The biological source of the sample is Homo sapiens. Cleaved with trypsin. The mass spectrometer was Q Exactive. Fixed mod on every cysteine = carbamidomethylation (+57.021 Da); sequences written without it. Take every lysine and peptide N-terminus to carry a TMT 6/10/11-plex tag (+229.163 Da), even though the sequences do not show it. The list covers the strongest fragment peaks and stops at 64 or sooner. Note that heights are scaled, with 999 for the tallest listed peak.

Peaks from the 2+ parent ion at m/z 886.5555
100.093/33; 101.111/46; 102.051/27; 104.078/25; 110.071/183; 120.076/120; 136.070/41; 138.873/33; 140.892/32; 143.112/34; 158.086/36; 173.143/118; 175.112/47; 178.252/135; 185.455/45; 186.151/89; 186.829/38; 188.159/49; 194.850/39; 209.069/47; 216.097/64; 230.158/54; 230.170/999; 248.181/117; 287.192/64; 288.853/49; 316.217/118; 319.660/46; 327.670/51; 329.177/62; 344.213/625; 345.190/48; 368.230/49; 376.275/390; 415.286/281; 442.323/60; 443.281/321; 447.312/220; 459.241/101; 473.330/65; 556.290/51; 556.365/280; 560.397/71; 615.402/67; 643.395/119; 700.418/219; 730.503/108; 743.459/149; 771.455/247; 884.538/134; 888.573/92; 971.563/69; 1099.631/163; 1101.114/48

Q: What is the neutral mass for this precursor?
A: It comes to 1771.096 Da, via (m/z − 1.00728) × 2.

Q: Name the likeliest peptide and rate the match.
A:
1. NVLSGAISAGLIAK [very high, 99%]

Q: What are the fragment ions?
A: {"216.097": "internal-SGA", "230.170": "tag ion", "316.217": "a(1)+", "344.213": "b(1)+", "376.275": "y(1)+", "415.286": "a(2)+", "443.281": "b(2)+", "447.312": "y(2)+", "556.365": "b(3)+", "560.397": "y(3)+", "615.402": "a(4)+", "643.395": "b(4)+", "700.418": "b(5)+", "730.503": "y(5)+", "743.459": "a(6)+", "771.455": "b(6)+", "884.538": "b(7)+", "888.573": "y(7)+", "971.563": "b(8)+", "1099.631": "b(10)+"}